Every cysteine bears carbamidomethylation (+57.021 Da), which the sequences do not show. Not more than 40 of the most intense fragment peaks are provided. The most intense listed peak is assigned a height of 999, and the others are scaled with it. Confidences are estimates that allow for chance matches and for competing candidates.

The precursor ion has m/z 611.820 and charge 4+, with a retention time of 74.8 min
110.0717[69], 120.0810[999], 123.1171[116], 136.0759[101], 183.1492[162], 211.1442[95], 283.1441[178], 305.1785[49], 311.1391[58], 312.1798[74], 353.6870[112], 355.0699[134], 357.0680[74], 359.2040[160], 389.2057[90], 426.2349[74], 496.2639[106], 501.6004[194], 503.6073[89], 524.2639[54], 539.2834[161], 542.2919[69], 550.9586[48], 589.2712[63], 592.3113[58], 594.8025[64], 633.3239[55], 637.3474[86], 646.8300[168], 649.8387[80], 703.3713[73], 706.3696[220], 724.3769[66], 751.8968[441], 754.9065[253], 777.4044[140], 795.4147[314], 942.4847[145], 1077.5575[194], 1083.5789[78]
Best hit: HLSWLSAFPLSQPFSLHHPSR
Confidence in the match: 0.99
Modified residues: none
Molecular formula: C115H166N32O28
Intensity explained: 74%
Cleavages seen: 11 of 20
Order taken from the database: H1-W4, S11-Q12, P13-L16, P19-R21
Labelled peaks: immonium H at 110.07; immonium F at 120.08; internal-PL-CO at 183.15; internal-PL at 211.14; b(6)-H2O^2+ at 353.69; y(3) at 359.20; b(7)-H2O^2+ at 389.21; internal-PLSQ at 426.23; y(4) at 496.26; y(13)^3+ at 501.60; b(4) at 524.26; y(9)^2+ at 539.28; y(10)-NH3^2+ at 594.80; y(5) at 633.32; b(5) at 637.35; y(11)^2+ at 646.83; y(12)^2+ at 703.37; b(6)-H2O at 706.37; b(6) at 724.38; y(13)^2+ at 751.90; b(7)-H2O at 777.40; b(7) at 795.41; b(8) at 942.48; y(9) at 1077.56

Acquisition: Species sampled: Homo sapiens. Experimental condition: strain: Jurkat; extract: K-GG peptide immunoprecipitation; method: SILAC triple labelling (light/medium/heavy), basic reversed-phase fractionation; fraction: basic reversed-phase fraction 8. Precursor fragmentation: HCD.